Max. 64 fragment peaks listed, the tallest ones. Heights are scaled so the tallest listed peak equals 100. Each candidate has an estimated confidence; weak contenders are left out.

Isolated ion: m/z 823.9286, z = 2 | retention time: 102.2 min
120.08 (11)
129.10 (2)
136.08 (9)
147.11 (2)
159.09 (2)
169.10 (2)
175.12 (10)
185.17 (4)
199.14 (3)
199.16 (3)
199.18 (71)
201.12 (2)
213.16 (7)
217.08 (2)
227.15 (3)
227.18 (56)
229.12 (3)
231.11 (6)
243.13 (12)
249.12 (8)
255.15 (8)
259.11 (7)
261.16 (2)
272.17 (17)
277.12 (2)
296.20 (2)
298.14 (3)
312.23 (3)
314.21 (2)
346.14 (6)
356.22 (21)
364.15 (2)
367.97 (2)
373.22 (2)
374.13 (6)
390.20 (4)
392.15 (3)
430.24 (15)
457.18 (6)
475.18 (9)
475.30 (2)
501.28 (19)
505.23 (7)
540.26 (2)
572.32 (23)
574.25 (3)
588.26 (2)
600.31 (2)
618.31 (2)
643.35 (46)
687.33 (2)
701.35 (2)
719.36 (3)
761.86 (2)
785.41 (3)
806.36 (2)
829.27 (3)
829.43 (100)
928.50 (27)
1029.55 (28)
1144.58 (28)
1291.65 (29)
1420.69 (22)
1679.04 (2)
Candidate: LLEFDTVWAAAGTPR
ID confidence: 99%
Lower-ranked matches: n/a
Mods: none; Chemical formula: C76H115N19O22; Theoretical neutral mass: 1645.8464 Da; Matched intensity: 86%; Backbone bonds with an ion: 13 of 14; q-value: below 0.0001; Precursor neutral mass: 1645.843 Da
Interpreted peaks:
120.08	imm(F)
159.09	imm(W)
175.12	y1
199.18	a2
201.12	int TV
217.08	int DT
227.18	b2
243.13	int LE
249.12	int EF-CO
255.15	y2-NH3
259.11	int EF-H2O
272.17	y2
277.12	int EF
346.14	int FDT-H2O
356.22	b3
364.15	int FDT
373.22	y3
374.13	int EFD-H2O
390.20	int LEF
392.15	int EFD
430.24	y4
501.28	y5
505.23	int LEFD
572.32	y6
600.31	b5-H2O
618.31	b5
643.35	y7
701.35	b6-H2O
719.36	b6
829.43	y8
928.50	y9
1029.55	y10
1144.58	y11
1291.65	y12
1420.69	y13

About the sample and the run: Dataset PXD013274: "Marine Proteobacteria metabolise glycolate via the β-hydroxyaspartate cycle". In terms of species, the sample is from Paracoccus denitrificans PD1222. Conditions of this sample: strain: PD1222; material: cells; time: mid-exponential phase; extract: SDS lysate, tryptic peptides (SP3). enzyme=trypsin. Instrument: Q Exactive.